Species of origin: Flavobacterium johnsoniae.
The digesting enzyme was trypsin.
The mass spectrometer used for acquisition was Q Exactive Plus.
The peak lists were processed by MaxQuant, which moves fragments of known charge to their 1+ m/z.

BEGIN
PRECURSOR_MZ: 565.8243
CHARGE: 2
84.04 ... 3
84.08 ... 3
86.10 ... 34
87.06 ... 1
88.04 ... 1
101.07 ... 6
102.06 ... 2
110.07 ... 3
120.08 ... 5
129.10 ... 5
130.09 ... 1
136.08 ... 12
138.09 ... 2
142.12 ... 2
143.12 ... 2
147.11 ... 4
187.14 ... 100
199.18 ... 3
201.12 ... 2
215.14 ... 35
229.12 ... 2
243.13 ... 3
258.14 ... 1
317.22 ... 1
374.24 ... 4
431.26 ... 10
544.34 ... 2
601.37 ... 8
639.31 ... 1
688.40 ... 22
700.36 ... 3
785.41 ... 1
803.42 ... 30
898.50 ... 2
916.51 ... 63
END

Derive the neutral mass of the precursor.
Subtract 1.00728 from the m/z and multiply the result by 2: 1129.634 Da.

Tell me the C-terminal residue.
K, that is, lysine.

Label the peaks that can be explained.
147.11 -> y1 +K | 317.22 -> y3 +GL | 374.24 -> y4 +G | 431.26 -> y5 +G | 544.34 -> y6 +I | 601.37 -> y7 +G | 688.40 -> y8 +S | 803.42 -> y9 +D | 916.51 -> y10 +L | 215.14 -> b2 +TI | 129.10 -> y1-18 | 130.09 -> y1-17 | 785.41 -> y9-18 | 898.50 -> y10-18 | 187.14 -> a2 | 201.12 -> int LD-28 | 229.12 -> int LD | 258.14 -> int SGI | 84.08 -> imm(K-17) | 86.10 -> imm(L/I) | 88.04 -> imm(D)

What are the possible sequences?
TILDSGIGGGLK [very strong, 99%]

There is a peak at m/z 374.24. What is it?
You are looking at y4 at m/z 374.24, which corresponds to the last 4 residues (GGLK), charge 1+.